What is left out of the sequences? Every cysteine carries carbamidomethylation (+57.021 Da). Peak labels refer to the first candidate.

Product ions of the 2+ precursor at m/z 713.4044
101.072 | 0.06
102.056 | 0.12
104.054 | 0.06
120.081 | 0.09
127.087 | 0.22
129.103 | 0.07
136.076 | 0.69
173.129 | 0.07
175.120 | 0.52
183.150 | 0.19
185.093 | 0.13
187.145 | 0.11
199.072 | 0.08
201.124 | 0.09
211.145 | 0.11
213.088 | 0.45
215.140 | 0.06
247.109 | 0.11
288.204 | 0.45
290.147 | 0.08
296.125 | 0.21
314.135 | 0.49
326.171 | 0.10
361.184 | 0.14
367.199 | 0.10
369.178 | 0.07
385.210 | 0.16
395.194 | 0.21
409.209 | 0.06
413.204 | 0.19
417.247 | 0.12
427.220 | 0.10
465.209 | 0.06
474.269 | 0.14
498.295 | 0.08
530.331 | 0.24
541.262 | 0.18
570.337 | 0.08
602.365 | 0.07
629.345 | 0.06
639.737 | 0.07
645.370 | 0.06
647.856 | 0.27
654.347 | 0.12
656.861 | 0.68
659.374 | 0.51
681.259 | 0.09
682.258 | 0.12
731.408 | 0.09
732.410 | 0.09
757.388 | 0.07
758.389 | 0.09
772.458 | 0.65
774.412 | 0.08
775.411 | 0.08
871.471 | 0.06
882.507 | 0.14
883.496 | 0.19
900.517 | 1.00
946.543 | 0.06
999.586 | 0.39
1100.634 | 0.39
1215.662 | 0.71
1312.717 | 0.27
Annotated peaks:
mz,ion
175.12,y1
288.20,y2
417.25,y3
530.33,y4
659.37,y5
772.46,y6
900.52,y7
999.59,y8
1100.63,y9
1215.66,y10
1312.72,y11
656.86,y11^2
211.15,b2
326.17,b3
427.22,b4
654.35,b6
882.51,y7-H2O
883.50,y7-NH3
647.86,y11-H2O^2
409.21,b4-H2O
183.15,a2
173.13,int. TV-CO
185.09,int. PD-CO
201.12,int. TV
213.09,int. PD
296.13,int. PDT-H2O
314.14,int. PDT
413.20,int. PDTV
541.26,int. PDTVQ
101.07,imm Q
102.06,imm E
Matches:
  IPDTVQIEIELR - 99%
Mods: none
Elemental formula: C63H108N16O21
Calculated mass: 1424.7875 Da
Mass error: +4.7 ppm
Share of listed intensity explained: 71%
Organism: Methanococcus maripaludis
Neutral mass: 1424.794 Da
Stretches of unproven order: none

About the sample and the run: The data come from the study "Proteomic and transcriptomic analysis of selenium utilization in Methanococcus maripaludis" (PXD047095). The origin of the sample is Methanococcus maripaludis. The proteins had been digested by trypsin. Spectra were recorded on Q Exactive using HCD fragmentation.